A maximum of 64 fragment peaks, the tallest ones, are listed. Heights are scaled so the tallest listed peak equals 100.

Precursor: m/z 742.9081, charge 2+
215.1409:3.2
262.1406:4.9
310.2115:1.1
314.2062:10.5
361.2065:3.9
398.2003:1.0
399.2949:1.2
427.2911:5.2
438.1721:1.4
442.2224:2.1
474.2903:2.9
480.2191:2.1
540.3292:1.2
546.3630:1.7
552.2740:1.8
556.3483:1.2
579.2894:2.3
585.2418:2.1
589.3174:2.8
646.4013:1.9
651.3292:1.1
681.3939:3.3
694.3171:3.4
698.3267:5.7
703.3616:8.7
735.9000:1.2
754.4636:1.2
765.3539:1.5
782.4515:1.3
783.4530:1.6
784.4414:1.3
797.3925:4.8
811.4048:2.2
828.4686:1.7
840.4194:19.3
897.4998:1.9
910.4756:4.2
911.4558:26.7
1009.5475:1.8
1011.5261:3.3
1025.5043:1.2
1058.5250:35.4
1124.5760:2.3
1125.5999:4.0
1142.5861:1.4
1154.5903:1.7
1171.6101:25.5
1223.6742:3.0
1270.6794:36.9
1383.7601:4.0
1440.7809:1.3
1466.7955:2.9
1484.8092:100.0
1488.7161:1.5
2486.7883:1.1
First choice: TIVLFAHNDLVDK
Estimated probability: 99%
Formula: C68H109N17O20; Explained intensity: 82%; Backbone bonds with an ion: 11 of 12; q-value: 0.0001; Neutral mass: 1483.802 Da; Order taken from the database: D12-K13
Fragment matches:
1484.8092	p
1270.6794	y11
1058.5250	y9
911.4558	y8
1171.6101	y10
840.4194	y7
314.2062	b3
703.3616	y6
427.2911	b4
262.1406	y2
1383.7601	y12
361.2065	y3
1011.5261	b9
215.1409	b2
1223.6742	b11
474.2903	y4
589.3174	y5
480.2191	internal-HNDL
1154.5903	y10-NH3
438.1721	internal-AHND
782.4515	b7
754.4636	a7
399.2949	a4
556.3483	b5-H2O

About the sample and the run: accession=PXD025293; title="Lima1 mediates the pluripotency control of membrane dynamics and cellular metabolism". Organism(s): Mus musculus. Sample details: treatment: proximity-dependent biotinylation of Lima1 interactors; extract: anti-biotin antibody enrichment of biotinylated peptides. Digestion was done with trypsin. Mass spectrometer: timsTOF Pro. The peak lists were processed by MaxQuant, which moves fragments of known charge to their 1+ m/z.